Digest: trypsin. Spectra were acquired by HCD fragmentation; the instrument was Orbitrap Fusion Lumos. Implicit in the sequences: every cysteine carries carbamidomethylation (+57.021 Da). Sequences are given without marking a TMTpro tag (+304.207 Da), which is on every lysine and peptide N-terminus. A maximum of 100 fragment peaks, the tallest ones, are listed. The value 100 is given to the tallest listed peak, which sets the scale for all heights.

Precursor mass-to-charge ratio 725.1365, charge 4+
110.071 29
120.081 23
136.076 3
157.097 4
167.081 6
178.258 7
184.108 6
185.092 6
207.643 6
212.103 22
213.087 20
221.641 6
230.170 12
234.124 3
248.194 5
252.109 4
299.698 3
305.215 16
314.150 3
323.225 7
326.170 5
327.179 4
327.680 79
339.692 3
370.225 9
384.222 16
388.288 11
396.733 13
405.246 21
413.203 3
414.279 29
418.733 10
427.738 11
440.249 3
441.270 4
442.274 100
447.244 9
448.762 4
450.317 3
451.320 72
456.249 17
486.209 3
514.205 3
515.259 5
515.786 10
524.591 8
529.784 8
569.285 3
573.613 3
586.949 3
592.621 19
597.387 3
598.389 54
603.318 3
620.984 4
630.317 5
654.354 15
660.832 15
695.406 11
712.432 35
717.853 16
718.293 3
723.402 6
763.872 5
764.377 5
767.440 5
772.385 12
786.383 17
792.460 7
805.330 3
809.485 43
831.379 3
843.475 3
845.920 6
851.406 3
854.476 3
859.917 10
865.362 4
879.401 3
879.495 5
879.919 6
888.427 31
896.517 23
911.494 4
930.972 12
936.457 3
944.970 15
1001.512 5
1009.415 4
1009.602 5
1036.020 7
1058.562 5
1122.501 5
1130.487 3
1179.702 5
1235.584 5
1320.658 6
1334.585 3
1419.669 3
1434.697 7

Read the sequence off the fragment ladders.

Precursor record: m/z 725.1365 | charge 4+ | neutral mass 2896.517 Da.

The y ladder begins at 19.018 (water plus a proton) and is read from the C-terminus:
y1 451.320: +432.302 = K(+304.21)
y2 598.389: +147.069 = F
y3 712.432: +114.043 = N
y4 809.485: +97.053 = P
y5 896.517: +87.032 = S
y6 1009.602: +113.085 = L/I
y8 1179.702: +170.100 = a gap that could be A + V, or G + L/I
Last y ion to whole peptide (MH+): 1717.82 = an unassigned stretch

b series read N-terminus first; origin at a proton (1.007):
b1 442.274: +441.267 = H with the terminal +304.21
b3 654.354: +212.080 = a gap that could be D + P
b4 767.440: +113.086 = L/I
b5 854.476: +87.036 = S
b6 911.494: +57.018 = G
b7 1058.562: +147.068 = F
b9 1320.658: +262.096 = a gap that could be D + F, or M + M
b10 1434.697: +114.039 = N

The complement of y 1179.702 lies 284.13 from b 1434.697: a gap that could be F + H

These steps get as far as H(212.080 Da)LSGF(262.096 Da)N(284.13 Da)(170.100 Da)LSPNFK, leaving the gaps open. Read L as L or I.

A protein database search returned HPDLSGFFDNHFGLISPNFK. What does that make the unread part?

PD accounts for the 212.080 gap (calc. 212.080).
FD accounts for the 262.096 gap (calc. 262.095).
HF accounts for the 284.13 gap (calc. 284.127).
GL accounts for the 170.100 gap (calc. 170.106).
The peptide's calculated mass is 2896.516 Da.

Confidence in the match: secure, 99%
Peak identities: immonium H at 110.071, immonium F at 120.081, int SP-CO at 157.097, int SP-H2O at 167.081, int PN-CO at 184.108, int SP at 185.092, int PN at 212.103, int PD at 213.087, b1²⁺ at 221.641, int NH at 252.109, y2²⁺ at 299.698, tag ion at 305.215, int PDL at 326.170, b3²⁺ at 327.680, b4²⁺ at 384.222, y4-NH3²⁺ at 396.733, y4²⁺ at 405.246, int PDLS at 413.203, a1 at 414.279, b5-H2O²⁺ at 418.733, b5²⁺ at 427.738, y5-NH3²⁺ at 440.249, b1 at 442.274, b6-H2O²⁺ at 447.244, y5²⁺ at 448.762, y1 at 451.320, b6²⁺ at 456.249, int FDNH at 514.205, b11³⁺ at 524.591, b7²⁺ at 529.784, b12³⁺ at 573.613, b13³⁺ at 592.621, y2 at 598.389, b8²⁺ at 603.318, b14³⁺ at 630.317, b3 at 654.354, b9²⁺ at 660.832, y3-NH3 at 695.406, y3 at 712.432, b10²⁺ at 717.853, b4 at 767.440, b11²⁺ at 786.383, y4-NH3 at 792.460, y4 at 809.485, b12-NH3²⁺ at 851.406, b5 at 854.476, b12²⁺ at 859.917, y5-NH3 at 879.495, b13-NH3²⁺ at 879.919, b13²⁺ at 888.427, y5 at 896.517, b6 at 911.494, b14-NH3²⁺ at 936.457, b14²⁺ at 944.970, b15²⁺ at 1001.512, y6 at 1009.602, b16-H2O²⁺ at 1036.020, b7 at 1058.562, y8 at 1179.702, b9 at 1320.658, b10 at 1434.697